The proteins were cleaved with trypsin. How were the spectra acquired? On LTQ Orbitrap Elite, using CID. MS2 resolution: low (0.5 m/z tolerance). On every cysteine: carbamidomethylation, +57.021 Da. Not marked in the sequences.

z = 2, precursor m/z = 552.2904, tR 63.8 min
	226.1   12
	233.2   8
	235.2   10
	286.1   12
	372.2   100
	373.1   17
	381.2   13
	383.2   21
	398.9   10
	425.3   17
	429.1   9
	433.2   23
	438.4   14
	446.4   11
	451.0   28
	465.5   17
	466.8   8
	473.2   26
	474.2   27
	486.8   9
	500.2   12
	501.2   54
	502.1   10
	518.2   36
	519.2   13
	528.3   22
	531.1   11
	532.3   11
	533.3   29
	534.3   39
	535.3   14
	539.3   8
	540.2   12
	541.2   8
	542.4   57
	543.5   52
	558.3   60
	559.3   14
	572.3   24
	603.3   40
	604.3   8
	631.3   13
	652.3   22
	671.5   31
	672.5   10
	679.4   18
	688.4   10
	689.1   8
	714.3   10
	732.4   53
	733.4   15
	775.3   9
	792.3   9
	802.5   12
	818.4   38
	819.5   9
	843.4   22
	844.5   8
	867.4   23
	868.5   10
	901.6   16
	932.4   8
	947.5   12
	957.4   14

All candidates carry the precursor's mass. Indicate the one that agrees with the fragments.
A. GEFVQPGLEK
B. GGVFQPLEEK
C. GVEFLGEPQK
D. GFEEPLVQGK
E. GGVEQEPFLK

(C)
Matched b and y fragment ions: 5 for A, 3 for B, 12 for C, 1 for D and 3 for E.

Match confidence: 0.99
Assigned peaks: 372.2 -> y3 | 558.3 -> y5 | 501.2 -> y4 | 732.4 -> b7 | 603.3 -> b6 | 818.4 -> y7 | 671.5 -> y6 | 474.2 -> y8^2 | 433.2 -> b4 | 528.3 -> b5-H2O | 373.1 -> y3 M+1 | 733.4 -> b7 M+1 | 957.4 -> b9 | 559.3 -> y5 M+1 | 947.5 -> y8 | 286.1 -> b3 | 502.1 -> y4 M+1 | 672.5 -> y6 M+1 | 714.3 -> b7-H2O | 819.5 -> y7 M+1 | 604.3 -> b6 M+1